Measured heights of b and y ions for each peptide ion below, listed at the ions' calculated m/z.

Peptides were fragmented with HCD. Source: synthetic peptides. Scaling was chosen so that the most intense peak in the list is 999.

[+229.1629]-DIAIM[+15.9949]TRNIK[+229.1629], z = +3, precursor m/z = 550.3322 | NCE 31
345.197 333 b1
376.276 999 y1
489.360 333 y2
603.403 666 y3
642.402 999 b4
652.900 666 y9(2+)

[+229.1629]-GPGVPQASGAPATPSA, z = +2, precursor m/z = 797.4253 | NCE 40
177.087 100 y2
274.140 450 y3
287.192 90 b1
375.187 60 y4
384.244 10 b2
441.266 260 b3
540.334 999 b4
543.277 30 y6
765.446 110 b6
836.483 50 b7
923.515 50 b8
980.536 100 b9
1051.573 100 b10
1219.663 10 b12

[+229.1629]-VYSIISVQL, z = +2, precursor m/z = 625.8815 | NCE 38
132.102 70 y1
260.160 150 y2
329.239 190 b1
359.229 10 y3
492.302 150 b2
579.334 689 b3
692.418 999 b4
805.502 370 b5
892.534 340 b6
991.603 10 b7

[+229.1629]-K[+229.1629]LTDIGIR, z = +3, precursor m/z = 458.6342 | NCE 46
175.119 619 y1
288.203 40 y2
294.218 100 b1(2+)
345.224 110 y3
350.760 70 b2(2+)
401.284 100 b3(2+)
458.309 899 y4
458.797 999 b4(2+)
515.339 20 b5(2+)
543.850 40 b6(2+)
573.336 50 y5
587.428 30 b1
674.383 50 y6
787.467 70 y7
916.587 40 b4

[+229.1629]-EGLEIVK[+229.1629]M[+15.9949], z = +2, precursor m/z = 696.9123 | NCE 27
359.213 350 b1
416.234 80 b2
523.311 220 y2
529.318 200 b3
614.389 999 b7(2+)
622.380 210 y3
658.361 410 b4
735.464 230 y4
771.445 230 b5
864.506 90 y5
870.513 250 b6
1034.612 180 y7

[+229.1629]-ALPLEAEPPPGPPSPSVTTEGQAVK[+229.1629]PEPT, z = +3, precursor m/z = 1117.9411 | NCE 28
217.118 300 y2
414.291 100 b2
443.214 210 y4
624.428 30 b4
753.471 80 b5
800.472 180 y5
824.508 90 b6
885.478 40 y15(2+)
899.540 80 y6
953.551 999 b7
970.577 60 y7
1026.047 200 y18(2+)
1050.603 100 b8
1103.084 50 y20(2+)
1151.610 110 y21(2+)
1155.657 50 y9
1200.136 460 y22(2+)
1301.730 150 b11